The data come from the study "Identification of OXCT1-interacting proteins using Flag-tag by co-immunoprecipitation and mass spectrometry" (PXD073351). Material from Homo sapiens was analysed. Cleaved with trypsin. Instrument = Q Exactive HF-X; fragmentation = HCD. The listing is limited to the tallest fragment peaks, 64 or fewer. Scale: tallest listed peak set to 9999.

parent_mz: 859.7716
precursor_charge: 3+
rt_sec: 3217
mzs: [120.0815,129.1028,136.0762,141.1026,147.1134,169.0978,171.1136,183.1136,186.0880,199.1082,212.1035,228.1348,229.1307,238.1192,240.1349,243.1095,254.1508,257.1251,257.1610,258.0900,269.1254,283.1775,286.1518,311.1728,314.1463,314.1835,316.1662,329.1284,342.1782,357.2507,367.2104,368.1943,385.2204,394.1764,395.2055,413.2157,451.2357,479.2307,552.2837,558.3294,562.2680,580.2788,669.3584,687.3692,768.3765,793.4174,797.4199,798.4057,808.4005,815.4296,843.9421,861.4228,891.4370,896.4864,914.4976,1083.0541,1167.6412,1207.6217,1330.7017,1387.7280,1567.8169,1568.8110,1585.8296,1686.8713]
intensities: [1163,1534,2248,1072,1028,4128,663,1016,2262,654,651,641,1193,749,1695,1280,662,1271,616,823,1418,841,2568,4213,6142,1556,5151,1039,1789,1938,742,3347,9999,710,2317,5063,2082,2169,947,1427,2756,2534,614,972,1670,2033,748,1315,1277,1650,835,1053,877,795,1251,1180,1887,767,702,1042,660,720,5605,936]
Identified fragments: nothing assigned
Putative peptide: no confident match